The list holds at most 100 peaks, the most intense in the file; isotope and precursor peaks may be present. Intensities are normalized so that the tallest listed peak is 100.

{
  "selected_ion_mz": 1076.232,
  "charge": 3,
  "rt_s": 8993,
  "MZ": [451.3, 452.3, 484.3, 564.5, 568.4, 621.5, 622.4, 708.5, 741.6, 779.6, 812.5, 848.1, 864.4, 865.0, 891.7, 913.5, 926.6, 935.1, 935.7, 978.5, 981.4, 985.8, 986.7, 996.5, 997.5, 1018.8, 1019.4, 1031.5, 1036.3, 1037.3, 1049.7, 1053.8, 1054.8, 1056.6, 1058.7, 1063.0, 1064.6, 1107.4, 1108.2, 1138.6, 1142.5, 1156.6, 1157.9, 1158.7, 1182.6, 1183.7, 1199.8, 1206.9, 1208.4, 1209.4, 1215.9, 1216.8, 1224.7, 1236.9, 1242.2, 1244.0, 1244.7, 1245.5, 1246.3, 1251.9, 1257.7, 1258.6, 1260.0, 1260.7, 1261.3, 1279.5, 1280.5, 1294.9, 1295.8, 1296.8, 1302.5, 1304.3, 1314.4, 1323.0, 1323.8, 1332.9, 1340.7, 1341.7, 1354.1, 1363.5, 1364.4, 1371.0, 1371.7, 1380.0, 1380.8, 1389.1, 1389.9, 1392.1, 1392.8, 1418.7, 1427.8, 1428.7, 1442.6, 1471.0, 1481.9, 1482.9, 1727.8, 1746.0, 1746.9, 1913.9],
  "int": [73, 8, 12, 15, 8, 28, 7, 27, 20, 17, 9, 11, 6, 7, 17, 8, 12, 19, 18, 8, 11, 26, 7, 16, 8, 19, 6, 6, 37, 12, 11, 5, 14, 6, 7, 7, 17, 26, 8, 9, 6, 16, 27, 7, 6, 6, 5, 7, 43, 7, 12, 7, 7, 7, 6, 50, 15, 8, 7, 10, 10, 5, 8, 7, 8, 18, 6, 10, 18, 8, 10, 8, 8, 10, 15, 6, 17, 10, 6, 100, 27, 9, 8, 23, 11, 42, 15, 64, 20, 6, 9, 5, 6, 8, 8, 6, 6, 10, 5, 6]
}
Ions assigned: 451.3 is y_1 | 564.5 is y_2 | 621.5 is y_3 | 708.5 is y_4 | 779.6 is y_5 | 926.6 is y_6 | 1054.8 is y_7 | 1182.6 is y_8 | 1295.8 is y_9 | 1481.9 is y_11 | 848.1 is y_13++ | 891.7 is y_14++ | 935.1 is y_15++ | 985.8 is y_16++ | 1036.3 is y_17++ | 1107.4 is y_19++ | 1157.9 is y_20++ | 1208.4 is y_21++ | 1244.0 is y_22++ | 1279.5 is y_23++ | 1363.5 is y_25++ | 1392.1 is y_26++ | 1442.6 is y_27++ | 1471.0 is y_28++ | 812.5 is b_9 | 913.5 is b_10 | 1156.6 is b_13 | 1257.7 is b_14 | 1746.0 is b_19 | 1224.7 is b_25++ | 1389.1 is b_29++ | 484.3 is b_5-H2O | 996.5 is b_11-H2O | 1138.6 is b_13-H2O | 1340.7 is b_15-H2O | 1427.8 is b_16-H2O | 1727.8 is b_19-H2O | 1294.9 is b_27-H2O++ | 741.6 is y_11++ or b_8 | 452.3 is y_1 isotope | 622.4 is y_3 isotope | 997.5 is b_11-H2O isotope | 1258.6 is b_14 isotope | 1296.8 is y_9 isotope | 1341.7 is b_15-H2O isotope | 1428.7 is b_16-H2O isotope | 1482.9 is y_11 isotope | 1746.9 is b_19 isotope
Likeliest peptide: (ac)-MLGTGPAAATTAATTSSNVSVLQQFASGLK(tmtpro) (confidence 99%)
Matched intensity: 65% | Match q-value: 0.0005 | Protein: Serine/threonine-protein kinase mTOR (MTOR, P42345) | Protein positions: 1-30 | Observed mass: 3225.674 Da

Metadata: The sample was sourced from Homo sapiens. Conditions of this sample: strain: HEK293A; material: cells; extract: streptavidin pulldown of biotinylated proteins; multiplexed conditions: Galphaq(Q209L)-TurboID, Galphaq(wild type)-TurboID, TurboID-CaaX control. Proteins were digested with trypsin. Data were collected with CID fragmentation on Orbitrap Fusion. Fragments were measured at unit resolution, so match them within 0.5 m/z.